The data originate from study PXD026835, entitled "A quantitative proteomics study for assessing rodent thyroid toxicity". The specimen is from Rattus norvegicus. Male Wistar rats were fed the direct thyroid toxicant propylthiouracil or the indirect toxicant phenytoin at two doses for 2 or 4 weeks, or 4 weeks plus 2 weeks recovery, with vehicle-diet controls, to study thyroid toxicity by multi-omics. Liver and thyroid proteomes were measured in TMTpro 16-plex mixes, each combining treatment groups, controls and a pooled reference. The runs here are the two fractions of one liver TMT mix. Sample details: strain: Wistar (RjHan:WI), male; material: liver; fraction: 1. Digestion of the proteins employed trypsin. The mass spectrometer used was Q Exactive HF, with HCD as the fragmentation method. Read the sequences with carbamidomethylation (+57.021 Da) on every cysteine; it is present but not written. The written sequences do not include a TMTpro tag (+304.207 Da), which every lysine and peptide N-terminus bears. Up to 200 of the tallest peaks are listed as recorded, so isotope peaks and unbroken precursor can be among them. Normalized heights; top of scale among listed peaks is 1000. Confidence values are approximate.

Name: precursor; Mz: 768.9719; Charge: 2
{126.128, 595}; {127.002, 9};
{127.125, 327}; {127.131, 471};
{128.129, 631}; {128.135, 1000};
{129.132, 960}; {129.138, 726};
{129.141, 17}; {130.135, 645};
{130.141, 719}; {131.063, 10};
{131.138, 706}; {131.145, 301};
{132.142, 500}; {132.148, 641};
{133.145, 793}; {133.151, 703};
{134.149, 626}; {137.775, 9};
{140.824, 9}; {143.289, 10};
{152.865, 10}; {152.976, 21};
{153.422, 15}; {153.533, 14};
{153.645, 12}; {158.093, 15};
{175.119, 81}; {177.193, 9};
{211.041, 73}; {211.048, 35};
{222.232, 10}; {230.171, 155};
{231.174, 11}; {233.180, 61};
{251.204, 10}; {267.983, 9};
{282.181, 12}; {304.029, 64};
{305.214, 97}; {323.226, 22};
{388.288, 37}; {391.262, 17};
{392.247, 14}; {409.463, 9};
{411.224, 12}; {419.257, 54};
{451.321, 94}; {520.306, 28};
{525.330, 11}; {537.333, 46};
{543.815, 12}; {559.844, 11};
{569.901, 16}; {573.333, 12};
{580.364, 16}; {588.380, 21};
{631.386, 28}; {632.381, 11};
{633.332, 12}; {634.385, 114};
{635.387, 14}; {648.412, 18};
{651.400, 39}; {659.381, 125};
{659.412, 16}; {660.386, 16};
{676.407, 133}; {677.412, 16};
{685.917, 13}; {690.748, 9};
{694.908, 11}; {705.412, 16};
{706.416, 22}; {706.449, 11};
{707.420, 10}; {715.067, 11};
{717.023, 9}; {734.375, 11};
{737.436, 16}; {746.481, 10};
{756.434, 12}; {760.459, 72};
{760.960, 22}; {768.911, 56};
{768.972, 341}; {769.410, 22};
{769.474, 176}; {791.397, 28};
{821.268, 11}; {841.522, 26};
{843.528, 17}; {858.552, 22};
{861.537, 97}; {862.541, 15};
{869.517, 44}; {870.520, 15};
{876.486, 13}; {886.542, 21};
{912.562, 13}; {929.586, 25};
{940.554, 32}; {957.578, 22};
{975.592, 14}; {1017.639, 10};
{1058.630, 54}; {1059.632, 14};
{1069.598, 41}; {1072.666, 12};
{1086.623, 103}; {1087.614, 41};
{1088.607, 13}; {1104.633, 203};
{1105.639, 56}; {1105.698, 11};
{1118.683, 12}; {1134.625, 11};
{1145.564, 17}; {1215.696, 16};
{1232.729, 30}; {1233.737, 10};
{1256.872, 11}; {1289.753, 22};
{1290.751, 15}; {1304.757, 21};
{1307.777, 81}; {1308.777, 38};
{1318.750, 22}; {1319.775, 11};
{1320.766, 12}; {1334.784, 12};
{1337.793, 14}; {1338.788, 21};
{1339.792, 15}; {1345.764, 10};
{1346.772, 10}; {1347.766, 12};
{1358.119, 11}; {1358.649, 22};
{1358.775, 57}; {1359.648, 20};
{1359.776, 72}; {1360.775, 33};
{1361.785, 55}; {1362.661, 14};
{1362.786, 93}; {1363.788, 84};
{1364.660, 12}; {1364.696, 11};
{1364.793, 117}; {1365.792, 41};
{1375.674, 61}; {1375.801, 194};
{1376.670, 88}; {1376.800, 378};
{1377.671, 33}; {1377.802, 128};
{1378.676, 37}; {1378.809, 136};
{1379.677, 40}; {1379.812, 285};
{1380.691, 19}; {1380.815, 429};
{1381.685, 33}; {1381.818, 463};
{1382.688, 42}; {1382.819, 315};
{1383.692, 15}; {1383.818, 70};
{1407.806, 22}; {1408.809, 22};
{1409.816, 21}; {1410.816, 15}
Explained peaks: y1+ +K = 451.321, y2+ +E = 580.364, y3+ +A = 651.400, y5+ +PL = 861.537, y6+ +R = 1017.639, y7+ +T = 1118.683, y7++ = 559.844, b1+ +N = 419.257, b2+ +T = 520.306, b3+ +R = 676.407, b5+ +PL = 886.542, b6+ +A = 957.578, b7+ +E = 1086.623, b7++ = 543.815, y4-H2O+ = 746.481, y5-H2O+ = 843.528, b3-NH3+ = 659.381, b4-NH3+ = 756.434, b5-NH3+ = 869.517, b6-NH3+ = 940.554, b7-NH3+ = 1069.598, a1+ = 391.262, a3+ = 648.412, a5+ = 858.552, a6+ = 929.586, a7+ = 1058.630, precursor-NH3++ = 760.459, precursor++ = 768.972, internal PLA = 282.181, internal PLAE = 411.224, intact tag = 305.214, reporter = 126.128, reporter = 127.125, reporter = 127.131, reporter = 128.129, reporter = 128.135, reporter = 129.132, reporter = 129.138, reporter = 129.141, reporter = 130.135, reporter = 130.141, reporter = 131.138, reporter = 131.145, reporter = 132.142, reporter = 132.148, reporter = 133.145, reporter = 133.151, reporter = 134.149, b3-NH3+ isotope = 660.386, b3+ isotope = 677.412, precursor-NH3++ isotope = 760.960, precursor++ isotope = 769.474, y5+ isotope = 862.541, b5-NH3+ isotope = 870.520, a7+ isotope = 1059.632
Interpretation: NTRPLAEK
Match confidence: 0.99
Alternative assignments: none in contention
Chemical formula: C55[13C]14H119N15[15N]4O19 | Mass error: +0.8 ppm | Backbone bonds with an ion: 6 of 7 | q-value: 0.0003 | Precursor neutral mass: 1535.929 Da | Order not shown by the fragments: P4-L5